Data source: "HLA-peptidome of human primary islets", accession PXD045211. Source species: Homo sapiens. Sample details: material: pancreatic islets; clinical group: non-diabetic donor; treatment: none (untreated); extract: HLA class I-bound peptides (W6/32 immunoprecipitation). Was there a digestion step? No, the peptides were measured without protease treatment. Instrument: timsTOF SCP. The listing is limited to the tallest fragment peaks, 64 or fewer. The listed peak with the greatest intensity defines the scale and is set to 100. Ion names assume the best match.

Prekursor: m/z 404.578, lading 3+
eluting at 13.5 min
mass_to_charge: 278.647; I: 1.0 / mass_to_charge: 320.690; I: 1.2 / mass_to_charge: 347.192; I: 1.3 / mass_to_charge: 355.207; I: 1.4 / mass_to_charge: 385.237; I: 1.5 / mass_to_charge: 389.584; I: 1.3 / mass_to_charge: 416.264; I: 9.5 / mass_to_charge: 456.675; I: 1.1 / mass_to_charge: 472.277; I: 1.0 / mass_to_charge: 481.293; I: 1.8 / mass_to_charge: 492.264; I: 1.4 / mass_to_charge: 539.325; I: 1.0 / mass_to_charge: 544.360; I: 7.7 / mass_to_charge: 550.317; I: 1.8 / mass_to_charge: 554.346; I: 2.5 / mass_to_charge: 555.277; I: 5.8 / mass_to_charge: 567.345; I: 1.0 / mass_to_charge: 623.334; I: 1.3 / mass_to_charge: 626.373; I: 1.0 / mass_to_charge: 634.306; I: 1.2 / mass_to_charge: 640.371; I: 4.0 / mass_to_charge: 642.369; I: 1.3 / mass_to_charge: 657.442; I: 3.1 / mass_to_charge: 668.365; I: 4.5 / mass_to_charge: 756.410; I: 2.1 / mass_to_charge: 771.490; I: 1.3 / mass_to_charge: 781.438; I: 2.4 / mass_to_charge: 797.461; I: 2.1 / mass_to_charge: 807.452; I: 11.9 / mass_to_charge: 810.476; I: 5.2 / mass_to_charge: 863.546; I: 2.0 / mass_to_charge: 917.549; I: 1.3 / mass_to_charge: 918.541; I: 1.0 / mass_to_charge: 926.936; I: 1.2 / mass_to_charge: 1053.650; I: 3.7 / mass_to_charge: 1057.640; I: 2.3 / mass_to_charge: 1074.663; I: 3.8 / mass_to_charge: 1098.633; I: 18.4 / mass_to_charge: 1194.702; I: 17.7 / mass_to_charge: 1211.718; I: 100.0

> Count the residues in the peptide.
Peptide length = 9 residues.

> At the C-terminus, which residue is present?
L/I, leucine or isoleucine.

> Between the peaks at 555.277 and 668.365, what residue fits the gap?
The residue matching the gap of 113.088 is leucine or isoleucine (L/I), residue mass 113.084.

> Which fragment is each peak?
416.264 y3 +QRL | 544.360 y4 +K | 657.442 y5 +L | 771.490 y6 +N | 918.541 y7 +F | 1074.663 y8 +R | 555.277 b4 | 668.365 b5 +L | 1057.640 y8-NH3 | 640.371 a5 | 1211.718 precursor

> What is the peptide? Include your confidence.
{"HRFNLKQRL": "99%"}

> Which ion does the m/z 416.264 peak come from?
At m/z 416.264 the ion is y3, which denotes the last 3 residues (QRL), charge 1+.